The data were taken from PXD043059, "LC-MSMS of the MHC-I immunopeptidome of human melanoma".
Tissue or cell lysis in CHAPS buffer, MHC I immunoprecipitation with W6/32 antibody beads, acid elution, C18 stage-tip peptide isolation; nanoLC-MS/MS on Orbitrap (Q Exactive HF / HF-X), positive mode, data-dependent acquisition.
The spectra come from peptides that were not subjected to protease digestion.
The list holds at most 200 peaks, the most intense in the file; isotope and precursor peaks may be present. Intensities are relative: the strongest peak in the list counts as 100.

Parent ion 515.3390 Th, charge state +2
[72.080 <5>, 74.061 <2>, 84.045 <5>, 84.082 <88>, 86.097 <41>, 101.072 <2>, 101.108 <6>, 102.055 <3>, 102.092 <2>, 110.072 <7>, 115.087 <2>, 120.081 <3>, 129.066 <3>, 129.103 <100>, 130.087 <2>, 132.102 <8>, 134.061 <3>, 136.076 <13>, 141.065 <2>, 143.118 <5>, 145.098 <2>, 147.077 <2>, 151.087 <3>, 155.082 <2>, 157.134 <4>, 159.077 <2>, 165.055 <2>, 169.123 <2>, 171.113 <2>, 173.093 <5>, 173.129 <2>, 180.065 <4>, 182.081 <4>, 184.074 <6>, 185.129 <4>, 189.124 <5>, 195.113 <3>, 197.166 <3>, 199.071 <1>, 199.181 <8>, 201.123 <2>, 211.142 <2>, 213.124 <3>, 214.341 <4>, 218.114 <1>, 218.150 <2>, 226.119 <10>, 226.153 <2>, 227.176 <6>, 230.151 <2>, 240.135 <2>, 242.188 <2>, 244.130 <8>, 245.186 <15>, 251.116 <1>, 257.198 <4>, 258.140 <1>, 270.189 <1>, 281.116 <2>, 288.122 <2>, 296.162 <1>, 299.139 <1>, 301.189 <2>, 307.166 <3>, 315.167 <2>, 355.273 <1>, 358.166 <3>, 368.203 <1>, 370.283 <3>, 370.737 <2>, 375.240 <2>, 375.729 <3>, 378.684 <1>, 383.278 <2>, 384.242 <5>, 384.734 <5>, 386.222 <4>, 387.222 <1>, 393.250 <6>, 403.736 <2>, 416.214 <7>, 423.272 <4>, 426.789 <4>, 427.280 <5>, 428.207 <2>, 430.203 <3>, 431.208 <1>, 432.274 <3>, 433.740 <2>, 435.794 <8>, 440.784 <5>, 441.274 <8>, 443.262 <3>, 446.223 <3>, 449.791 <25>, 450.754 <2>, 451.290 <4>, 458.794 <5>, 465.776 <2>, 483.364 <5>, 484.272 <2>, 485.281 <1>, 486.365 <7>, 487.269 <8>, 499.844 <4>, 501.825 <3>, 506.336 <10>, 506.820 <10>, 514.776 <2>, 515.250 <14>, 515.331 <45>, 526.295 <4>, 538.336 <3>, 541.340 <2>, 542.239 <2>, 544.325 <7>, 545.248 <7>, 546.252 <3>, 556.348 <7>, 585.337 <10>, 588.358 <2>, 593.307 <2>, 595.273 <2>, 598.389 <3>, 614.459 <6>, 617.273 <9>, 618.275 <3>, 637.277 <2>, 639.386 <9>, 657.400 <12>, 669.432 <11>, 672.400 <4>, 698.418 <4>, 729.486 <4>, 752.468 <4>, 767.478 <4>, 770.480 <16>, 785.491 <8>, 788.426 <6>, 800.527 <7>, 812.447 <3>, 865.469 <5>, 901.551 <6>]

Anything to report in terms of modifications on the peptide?
No, none.

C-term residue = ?
Leucine or isoleucine, L/I.

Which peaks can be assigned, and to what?
84.08 immonium K-NH3 | 86.10 immonium L/I | 449.79 b8++ | 245.19 y2 | 506.34 precursor-H2O++ | 506.82 precursor-NH3++ | 441.27 b8-NH3++ | 132.10 y1 | 785.49 b7 | 800.53 y7 | 416.21 b4 | 486.37 y4 | 393.25 b7++ | 101.11 a1 | 614.46 y5 | 227.18 y2-H2O | 440.78 b8-H2O++ | 384.24 b7-H2O++ | 483.36 KKLL internal | 384.73 b7-NH3++ | 767.48 b7-H2O | 526.30 b5-H2O | 672.40 b6 | 729.49 y6 | 451.29 y8++ | 443.26 ADKK internal | 213.12 b2-NH3 | 370.28 KKL internal | 74.06 immonium T | 230.15 b2 | 315.17 ADK internal | 301.19 b3 | 288.12 TAD internal | 355.27 KLL internal

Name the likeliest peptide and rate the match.
1) KTADKKLLL, probability 0.99

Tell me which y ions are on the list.
y1, y2, y4, y5, y6, y7 and y8.

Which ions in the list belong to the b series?
b2, b3, b4, b6, b7 and b8.

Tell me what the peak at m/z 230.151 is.
The annotation at m/z 230.151 is b2, which stands for the first 2 residues (KT), charge 1+.